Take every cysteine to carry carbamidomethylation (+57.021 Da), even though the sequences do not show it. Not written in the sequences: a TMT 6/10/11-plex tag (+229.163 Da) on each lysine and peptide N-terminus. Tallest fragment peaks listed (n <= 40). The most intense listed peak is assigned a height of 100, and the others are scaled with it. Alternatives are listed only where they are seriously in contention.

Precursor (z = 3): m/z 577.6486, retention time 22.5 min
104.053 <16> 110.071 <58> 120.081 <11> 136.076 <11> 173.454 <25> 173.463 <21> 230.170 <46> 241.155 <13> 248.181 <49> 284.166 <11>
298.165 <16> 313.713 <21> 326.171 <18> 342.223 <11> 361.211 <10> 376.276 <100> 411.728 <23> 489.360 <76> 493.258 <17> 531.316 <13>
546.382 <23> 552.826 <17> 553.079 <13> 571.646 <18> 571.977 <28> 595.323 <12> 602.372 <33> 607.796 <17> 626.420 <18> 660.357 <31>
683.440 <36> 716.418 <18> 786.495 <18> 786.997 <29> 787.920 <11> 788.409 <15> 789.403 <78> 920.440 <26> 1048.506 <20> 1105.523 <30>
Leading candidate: AMVEEMQGHLK
Conf.: 98%
Alternatives: none
Modified residues: only the fixed ones
Chemical formula: C69[13C]8H129N17[15N]2O21S2
Monoisotopic mass: 1729.9261 Da
Precursor error: -1.2 ppm
Backbone bonds with an ion: 8 of 10
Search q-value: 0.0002
Source protein: Transducin beta-like protein 2 (TBL2, Q9Y4P3)
Measured neutral mass: 1729.924 Da
Stretches of unproven order: A1-V3
Marked peaks: y1 376.28; b5 789.40; y2 489.36; imm. H 110.07; cleaved tag 230.17; y4 683.44; b4 660.36; b8 1105.52; p-NH3^3 571.98; b6 920.44; y3^2 313.71; b7 1048.51; y3 626.42; p-H2O^3 571.65; imm. M 104.05; b3 531.32; y4^2 342.22

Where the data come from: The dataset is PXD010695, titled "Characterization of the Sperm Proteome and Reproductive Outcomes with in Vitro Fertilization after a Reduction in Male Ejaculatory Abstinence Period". The analysed material came from Homo sapiens. Sample conditions: material: sperm from semen; clinical group: normal. Digestion of the proteins employed trypsin. Instrument and fragmentation method: Orbitrap Fusion, HCD.